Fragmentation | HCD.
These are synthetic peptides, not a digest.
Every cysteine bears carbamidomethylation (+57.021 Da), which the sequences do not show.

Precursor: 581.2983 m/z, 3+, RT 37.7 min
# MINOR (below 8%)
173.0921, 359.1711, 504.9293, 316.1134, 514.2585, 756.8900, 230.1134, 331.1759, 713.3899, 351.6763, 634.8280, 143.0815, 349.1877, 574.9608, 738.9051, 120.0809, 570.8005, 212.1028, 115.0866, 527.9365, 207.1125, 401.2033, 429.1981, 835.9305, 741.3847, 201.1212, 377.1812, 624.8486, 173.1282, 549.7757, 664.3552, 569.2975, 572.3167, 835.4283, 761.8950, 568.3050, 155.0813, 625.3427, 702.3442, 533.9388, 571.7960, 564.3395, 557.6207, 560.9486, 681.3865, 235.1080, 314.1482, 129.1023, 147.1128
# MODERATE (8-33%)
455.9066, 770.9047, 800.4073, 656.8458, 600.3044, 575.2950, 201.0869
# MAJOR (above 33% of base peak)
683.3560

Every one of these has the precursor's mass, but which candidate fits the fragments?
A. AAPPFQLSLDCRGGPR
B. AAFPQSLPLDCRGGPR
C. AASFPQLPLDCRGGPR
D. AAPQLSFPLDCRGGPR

C.

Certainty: 0.99
Annotation: 115.09 (a2) | 120.08 (imm(F)) | 143.08 (b2) | 155.08 (internal-GP) | 207.11 (internal-SF-CO) | 212.10 (b3-H2O) | 230.11 (b3) | 235.11 (internal-SF) | 349.19 (a4) | 351.68 (y6 2+) | 359.17 (b4-H2O) | 377.18 (b4) | 504.93 (y13 3+) | 514.26 (y9 2+) | 533.94 (y14 3+) | 557.62 (y15 3+) | 570.80 (y10 2+) | 575.30 (p-H2O 3+) | 634.83 (y11 2+) | 683.36 (y12 2+) | 702.34 (y6) | 756.89 (y13 2+) | 800.41 (y14 2+) | 835.93 (y15 2+)